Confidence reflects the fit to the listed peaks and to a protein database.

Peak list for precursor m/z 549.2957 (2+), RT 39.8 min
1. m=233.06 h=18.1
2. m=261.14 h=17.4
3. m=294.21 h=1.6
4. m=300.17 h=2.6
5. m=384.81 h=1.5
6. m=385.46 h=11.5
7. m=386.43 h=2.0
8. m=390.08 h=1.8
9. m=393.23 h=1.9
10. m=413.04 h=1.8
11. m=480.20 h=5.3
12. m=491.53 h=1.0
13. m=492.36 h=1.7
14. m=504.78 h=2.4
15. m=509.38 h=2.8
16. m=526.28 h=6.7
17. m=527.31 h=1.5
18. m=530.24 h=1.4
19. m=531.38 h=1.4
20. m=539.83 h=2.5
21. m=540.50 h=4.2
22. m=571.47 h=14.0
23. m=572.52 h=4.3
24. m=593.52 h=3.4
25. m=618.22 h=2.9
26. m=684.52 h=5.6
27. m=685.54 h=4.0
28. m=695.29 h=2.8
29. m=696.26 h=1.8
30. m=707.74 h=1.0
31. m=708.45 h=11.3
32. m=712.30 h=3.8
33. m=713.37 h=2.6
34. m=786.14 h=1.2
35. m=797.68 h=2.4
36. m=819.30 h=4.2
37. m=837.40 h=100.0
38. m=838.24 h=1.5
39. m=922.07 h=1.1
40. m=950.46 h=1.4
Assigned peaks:
  233.06 a2
  261.14 b2
  480.20 y4
  540.50 parent-H2O++
  593.52 y5
  618.22 b5
  708.45 y6
  819.30 y7-H2O
  837.40 y7
  838.24 y7 iso1
Ranked matches: {"FIEDLSVFK": "99%"}
PTMs: none
Backbone bonds with an ion: 4 of 8
From protein: 4-hydroxy-3-methylbut-2-enyl diphosphate reductase (ispH, A0A136WDG3)
Position in protein: 431-439
Observed mass: 1096.577 Da
Stretches of unproven order: F1-I2, S6-K9

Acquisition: Species listed for the study: Acetobacterium wieringae and Anaerotignum neopropionicum DSM 3847. Sample details: strain: Acetobacterium wieringae strain JM + Anaerotignum neopropionicum DSM 3847; material: cell pellet; treatment: carbon monoxide with 20 mM acetate; medium: basal medium with 1 mM formate, 0.1 g/L yeast extract, 20 mM acetate, CO/N2/CO2 (50:30:20) headspace; time: day 15; extract: SDS lysate, in-gel trypsin digest; fraction: gel slice 2. The sample was digested using trypsin. Instrument = LTQ Orbitrap; fragmentation = CID. Fragment tolerance: 0.5 m/z.